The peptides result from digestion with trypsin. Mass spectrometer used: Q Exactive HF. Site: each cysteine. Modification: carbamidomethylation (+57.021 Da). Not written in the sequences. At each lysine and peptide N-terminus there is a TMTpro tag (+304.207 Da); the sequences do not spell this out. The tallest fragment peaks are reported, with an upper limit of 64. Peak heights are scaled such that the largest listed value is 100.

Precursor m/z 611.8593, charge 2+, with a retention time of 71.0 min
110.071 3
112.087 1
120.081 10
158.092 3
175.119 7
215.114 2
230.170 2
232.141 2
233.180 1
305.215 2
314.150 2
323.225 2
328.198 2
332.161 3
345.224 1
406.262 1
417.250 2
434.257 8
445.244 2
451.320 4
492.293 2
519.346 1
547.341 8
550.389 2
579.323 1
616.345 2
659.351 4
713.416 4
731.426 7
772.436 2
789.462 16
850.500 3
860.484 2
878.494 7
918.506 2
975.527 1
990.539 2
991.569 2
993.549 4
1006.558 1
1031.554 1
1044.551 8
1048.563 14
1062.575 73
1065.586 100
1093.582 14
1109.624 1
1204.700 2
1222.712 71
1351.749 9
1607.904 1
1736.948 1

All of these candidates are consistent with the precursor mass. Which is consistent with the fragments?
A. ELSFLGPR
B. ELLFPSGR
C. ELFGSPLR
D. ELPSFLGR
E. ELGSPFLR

Answer: D
b and y ion matches: 4 for A, 6 for B, 4 for C, 11 for D and 4 for E.

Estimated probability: 0.99
Peak annotations:
mz,ion
112.087,immonium R-NH3
120.081,immonium F
158.092,y1-NH3
175.119,y1
215.114,y2-NH3
232.141,y2
305.215,tag ion
314.150,int. PSF-H2O
328.198,y3-NH3
332.161,int. PSF
345.224,y3
406.262,a1
434.257,b1
445.244,int. LPSF
492.293,y4
519.346,a2
547.341,b2
579.323,y5
659.351,y6-NH3
713.416,b4-H2O
731.426,b4
772.436,y7-NH3
789.462,y7
850.500,a5
860.484,b5-H2O
878.494,b5
991.569,b6
1222.712,precursor